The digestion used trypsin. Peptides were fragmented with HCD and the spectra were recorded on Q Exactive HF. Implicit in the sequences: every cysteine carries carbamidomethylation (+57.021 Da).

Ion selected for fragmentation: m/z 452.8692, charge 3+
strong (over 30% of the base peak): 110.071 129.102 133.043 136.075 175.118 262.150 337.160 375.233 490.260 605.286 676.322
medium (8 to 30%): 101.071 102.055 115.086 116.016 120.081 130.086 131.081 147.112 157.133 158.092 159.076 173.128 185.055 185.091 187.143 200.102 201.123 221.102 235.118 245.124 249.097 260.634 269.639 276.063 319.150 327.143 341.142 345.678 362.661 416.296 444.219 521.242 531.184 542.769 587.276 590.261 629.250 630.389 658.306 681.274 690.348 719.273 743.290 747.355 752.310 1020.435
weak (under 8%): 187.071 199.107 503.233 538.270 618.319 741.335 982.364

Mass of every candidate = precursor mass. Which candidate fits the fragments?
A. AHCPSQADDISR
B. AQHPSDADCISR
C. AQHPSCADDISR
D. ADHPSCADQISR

Choice C (AQHPSCADDISR). A count of matched b and y ions gives 10 for A, 8 for B, 14 for C and 6 for D.

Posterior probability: 0.99
Identified fragments:
490.260: y(4)+
605.286: y(5)+
110.071: immonium H
375.233: y(3)+
262.150: y(2)+
337.160: b(3)+
175.118: y(1)+
133.043: immonium C(cam)
676.322: y(6)+
245.124: y(2)-NH3+
681.274: b(6)+
235.118: internal-HP
319.150: b(3)-H2O+
587.276: y(5)-H2O+
521.242: b(5)+
1020.435: y(9)+
201.123: internal-IS
658.306: y(6)-H2O+
159.076: internal-AD-CO
752.310: b(7)+
158.092: y(1)-NH3+
185.091: internal-PS
101.071: immonium Q
173.128: internal-IS-CO
200.102: b(2)+
341.142: b(6)++
531.184: internal-PSCAD
982.364: b(9)+
187.071: internal-AD
503.233: b(5)-H2O+